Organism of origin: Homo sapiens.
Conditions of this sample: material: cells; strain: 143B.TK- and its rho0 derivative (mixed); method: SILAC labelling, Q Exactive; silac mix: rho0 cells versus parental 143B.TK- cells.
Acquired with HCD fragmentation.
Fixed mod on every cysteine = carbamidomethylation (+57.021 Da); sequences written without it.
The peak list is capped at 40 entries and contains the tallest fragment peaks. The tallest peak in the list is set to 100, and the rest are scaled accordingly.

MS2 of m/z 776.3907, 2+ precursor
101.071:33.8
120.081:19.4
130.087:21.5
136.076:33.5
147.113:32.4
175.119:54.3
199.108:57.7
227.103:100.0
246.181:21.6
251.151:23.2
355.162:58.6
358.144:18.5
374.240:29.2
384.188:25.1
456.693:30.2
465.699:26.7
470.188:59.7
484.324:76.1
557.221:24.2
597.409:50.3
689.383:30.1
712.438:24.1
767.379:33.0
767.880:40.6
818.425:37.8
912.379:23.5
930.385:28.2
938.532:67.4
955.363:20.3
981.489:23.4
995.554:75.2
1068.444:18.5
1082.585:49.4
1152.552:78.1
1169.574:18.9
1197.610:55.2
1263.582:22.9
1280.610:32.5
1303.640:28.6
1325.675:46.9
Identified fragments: y1 +R 175.119; y4 +PLV 484.324; y5 +L 597.409; y6 +D 712.438; y8 +PE 938.532; y9 +G 995.554; y10 +S 1082.585; y11 +D 1197.610; y12 +Q 1325.675; b2 +PE 227.103; b3 +Q 355.162; b4 +D 470.188; b5 +S 557.221; b9 955.363; b10 +L 1068.444; a2 199.108; parent-H2O++ 767.379; parent-NH3++ 767.880; imm(Q) 101.071
Interpretation: PEQDSGPEDLPLVR 0.90
Mass error: +5.9 ppm
Explained intensity: 61%
Bond coverage: 9 of 13
From protein: Retinoblastoma-associated protein (RB1, P06400)
Taxon: Homo sapiens
Neutral mass: 1550.767 Da
Order not fixed by the main ion series: P1-E2, P7-E8, P11-V13